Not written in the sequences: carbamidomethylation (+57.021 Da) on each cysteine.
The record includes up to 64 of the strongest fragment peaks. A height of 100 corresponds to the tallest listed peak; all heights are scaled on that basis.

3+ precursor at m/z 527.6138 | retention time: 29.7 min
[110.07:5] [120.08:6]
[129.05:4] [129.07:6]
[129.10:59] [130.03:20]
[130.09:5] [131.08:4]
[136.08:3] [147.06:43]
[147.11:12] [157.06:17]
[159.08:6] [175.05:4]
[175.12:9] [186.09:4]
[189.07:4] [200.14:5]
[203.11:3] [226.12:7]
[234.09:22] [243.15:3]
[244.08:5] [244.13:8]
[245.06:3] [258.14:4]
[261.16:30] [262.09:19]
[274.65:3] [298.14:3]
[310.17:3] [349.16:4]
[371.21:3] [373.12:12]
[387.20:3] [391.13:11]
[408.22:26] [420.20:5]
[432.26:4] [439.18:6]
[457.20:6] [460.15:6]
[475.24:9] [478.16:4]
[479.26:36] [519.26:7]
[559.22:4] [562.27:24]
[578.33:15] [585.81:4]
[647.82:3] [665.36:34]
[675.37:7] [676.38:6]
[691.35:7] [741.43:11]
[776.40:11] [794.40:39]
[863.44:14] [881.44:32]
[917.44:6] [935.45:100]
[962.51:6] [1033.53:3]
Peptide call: AKPNHAVSTLSGGWR
Probability: 90%
Not ruled out: none in contention
Formula: C69H109N23O20; Theoretical neutral mass: 1579.8219 Da; Precursor error: -1.5 ppm; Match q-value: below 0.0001; Protein: Elongation factor 3 (Esi_0003_0273, D7FW62); Residues: 532-546; Precursor neutral mass: 1579.820 Da
Assigned peaks:
immonium H	110.07
y1	175.12
b2	200.14
b5²⁺	274.65
b6²⁺	310.17
y4	475.24
y5	562.27
y11²⁺	585.81
y13²⁺	691.35
y7	776.40
y8	863.44
y9	962.51
y10	1033.53

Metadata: The origin of the sample is Ectocarpus siliculosus. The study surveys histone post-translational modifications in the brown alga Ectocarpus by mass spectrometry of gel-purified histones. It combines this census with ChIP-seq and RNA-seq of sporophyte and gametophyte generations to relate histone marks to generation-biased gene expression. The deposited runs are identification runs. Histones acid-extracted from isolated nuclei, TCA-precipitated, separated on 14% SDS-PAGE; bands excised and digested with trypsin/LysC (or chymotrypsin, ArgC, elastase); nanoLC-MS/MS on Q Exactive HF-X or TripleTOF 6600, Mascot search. Digestion: trypsin. Peptides were fragmented with HCD and the spectra were recorded on Q Exactive HF-X.